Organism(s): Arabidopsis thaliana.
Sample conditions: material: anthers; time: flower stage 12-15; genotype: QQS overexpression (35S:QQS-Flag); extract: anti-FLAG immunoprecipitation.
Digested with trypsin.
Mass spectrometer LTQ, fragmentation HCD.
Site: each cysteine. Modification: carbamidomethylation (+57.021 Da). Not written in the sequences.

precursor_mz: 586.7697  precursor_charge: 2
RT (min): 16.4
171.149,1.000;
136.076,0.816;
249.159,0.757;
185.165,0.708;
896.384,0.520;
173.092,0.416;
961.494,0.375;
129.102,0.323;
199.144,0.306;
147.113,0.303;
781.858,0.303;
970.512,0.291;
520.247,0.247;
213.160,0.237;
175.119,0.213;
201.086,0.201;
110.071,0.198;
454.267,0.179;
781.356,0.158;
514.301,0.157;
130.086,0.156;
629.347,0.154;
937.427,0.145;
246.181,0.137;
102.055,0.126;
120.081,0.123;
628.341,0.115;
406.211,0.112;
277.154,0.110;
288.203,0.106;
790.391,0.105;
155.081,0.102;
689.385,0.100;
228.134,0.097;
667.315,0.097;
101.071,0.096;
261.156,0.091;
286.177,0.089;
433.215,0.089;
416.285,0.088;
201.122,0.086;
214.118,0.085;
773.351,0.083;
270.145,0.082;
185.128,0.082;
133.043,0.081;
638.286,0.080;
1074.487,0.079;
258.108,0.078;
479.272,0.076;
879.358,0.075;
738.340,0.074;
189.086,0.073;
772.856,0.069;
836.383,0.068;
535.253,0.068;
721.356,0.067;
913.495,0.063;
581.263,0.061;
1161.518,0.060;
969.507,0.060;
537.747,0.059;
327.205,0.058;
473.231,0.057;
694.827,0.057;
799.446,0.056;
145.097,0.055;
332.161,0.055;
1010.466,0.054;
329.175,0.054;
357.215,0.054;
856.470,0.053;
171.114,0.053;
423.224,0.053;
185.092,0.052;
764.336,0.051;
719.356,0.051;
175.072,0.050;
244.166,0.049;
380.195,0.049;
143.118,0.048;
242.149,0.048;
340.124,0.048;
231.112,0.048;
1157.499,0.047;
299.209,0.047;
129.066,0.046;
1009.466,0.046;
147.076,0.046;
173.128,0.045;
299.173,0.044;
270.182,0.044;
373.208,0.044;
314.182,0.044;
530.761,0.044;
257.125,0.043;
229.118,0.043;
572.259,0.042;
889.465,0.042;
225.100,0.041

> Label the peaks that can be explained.
120.081 [immonium F], 136.076 [immonium Y], 175.119 [y(1)], 249.159 [a(2)], 277.154 [b(2)], 433.215 [y(4)], 520.247 [y(5)], 667.315 [y(6)], 764.336 [y(7)-NH3], 781.356 [y(7)], 879.358 [y(8)-NH3], 896.384 [y(8)], 1009.466 [y(9)], 1010.466 [y(9) 13C]

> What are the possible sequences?
YIDNFSSGNR (confidence 0.99)
Probable second peptide in the scan: VVSSLNSHTDSVECVK, 3+, precursor 587.62. Ions: 147.113 [y(1)], 199.144 [b(2)], 246.181 [y(2)], 286.177 [b(3)], 373.208 [b(4)], 406.211 [y(3)], 535.253 [y(4)], 721.356 [y(6)], 836.383 [y(7)], 937.427 [y(8)], 1074.487 [y(9)], 1161.518 [y(10)]